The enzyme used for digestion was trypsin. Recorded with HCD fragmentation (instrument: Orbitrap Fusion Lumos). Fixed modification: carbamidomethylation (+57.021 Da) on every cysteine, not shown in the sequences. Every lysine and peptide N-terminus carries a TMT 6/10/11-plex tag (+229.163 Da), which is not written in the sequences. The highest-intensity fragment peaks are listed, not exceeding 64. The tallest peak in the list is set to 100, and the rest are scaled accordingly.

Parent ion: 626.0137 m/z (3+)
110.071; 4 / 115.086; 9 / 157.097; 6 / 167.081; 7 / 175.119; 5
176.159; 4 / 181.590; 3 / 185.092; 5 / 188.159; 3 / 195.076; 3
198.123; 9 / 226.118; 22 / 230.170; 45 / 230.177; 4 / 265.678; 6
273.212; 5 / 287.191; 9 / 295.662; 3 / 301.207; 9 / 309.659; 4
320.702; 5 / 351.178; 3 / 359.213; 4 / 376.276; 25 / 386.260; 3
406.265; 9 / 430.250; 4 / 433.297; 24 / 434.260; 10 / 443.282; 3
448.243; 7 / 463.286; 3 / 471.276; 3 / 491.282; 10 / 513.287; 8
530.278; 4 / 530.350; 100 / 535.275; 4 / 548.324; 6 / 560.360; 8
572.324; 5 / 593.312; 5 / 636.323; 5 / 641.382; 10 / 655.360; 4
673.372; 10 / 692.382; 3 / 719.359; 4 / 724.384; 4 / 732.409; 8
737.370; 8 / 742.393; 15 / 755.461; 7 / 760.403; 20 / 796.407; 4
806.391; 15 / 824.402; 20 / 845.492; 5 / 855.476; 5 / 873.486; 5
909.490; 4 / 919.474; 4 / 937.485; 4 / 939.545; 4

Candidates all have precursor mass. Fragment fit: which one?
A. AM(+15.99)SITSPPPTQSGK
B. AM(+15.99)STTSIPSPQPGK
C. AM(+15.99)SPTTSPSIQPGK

Choose B, AM(+15.99)STTSIPSPQPGK.

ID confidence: very strong, 99%
Marked peaks:
mz,ion
530.350,y3
230.170,intact tag
376.276,y1
433.297,y2
226.118,PQ internal
824.402,b6
760.403,b6-CH4SO
806.391,b6-H2O
673.372,b5-CH4SO
641.382,y4-NH3
301.207,b1
198.123,PQ-CO internal
737.370,b5
167.081,PS-H2O internal
448.243,b2
755.461,y5
157.097,PS-CO internal
265.678,y3++
572.324,b4-CH4SO
273.212,a1
636.323,b4
185.092,PS internal
873.486,b7-CH4SO
796.407,a6
939.545,y7
937.485,b7
719.359,b5-H2O
535.275,b3
909.490,a7
919.474,b7-H2O
471.276,b3-CH4SO